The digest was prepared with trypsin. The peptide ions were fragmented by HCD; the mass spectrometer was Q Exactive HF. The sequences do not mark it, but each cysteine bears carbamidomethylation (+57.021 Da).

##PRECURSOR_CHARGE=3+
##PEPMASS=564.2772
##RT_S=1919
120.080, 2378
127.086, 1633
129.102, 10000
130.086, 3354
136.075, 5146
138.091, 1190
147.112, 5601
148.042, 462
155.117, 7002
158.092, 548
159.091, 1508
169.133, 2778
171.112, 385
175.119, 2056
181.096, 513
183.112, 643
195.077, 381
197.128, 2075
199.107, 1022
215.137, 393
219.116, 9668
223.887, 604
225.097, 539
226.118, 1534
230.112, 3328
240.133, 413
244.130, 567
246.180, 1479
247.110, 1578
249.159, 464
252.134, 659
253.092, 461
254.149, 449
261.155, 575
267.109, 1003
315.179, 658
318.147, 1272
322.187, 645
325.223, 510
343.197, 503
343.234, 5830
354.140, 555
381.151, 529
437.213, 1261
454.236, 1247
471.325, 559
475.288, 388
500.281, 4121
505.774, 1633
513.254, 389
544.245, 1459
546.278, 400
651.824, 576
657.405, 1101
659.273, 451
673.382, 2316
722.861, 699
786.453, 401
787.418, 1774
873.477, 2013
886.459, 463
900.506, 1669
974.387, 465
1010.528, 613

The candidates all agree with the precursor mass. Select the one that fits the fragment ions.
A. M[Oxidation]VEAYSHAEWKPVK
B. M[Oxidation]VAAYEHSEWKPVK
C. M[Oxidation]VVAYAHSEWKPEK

Option B, M[Oxidation]VAAYEHSEWKPVK. Count of matched b and y ions: 8 for A, 13 for B and 3 for C.

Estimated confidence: almost certain, 99%
Identified fragments:
- 147.112: y1
- 246.180: y2
- 343.234: y3
- 471.325: y4
- 657.405: y5
- 786.453: y6
- 873.477: y7
- 1010.528: y8
- 505.774: y8^2+
- 651.824: y10^2+
- 722.861: y12^2+
- 247.110: b2
- 318.147: b3
- 129.102: y1-H2O
- 130.086: y1-NH3
- 325.223: y3-H2O
- 183.112: b2-CH4SO
- 254.149: b3-CH4SO
- 219.116: a2
- 169.133: internal-PV-CO
- 171.112: internal-VA
- 197.128: internal-PV
- 225.097: internal-HS
- 267.109: internal-EH
- 315.179: internal-WK
- 354.140: internal-EHS
- 136.075: Imm-Y
- 159.091: Imm-W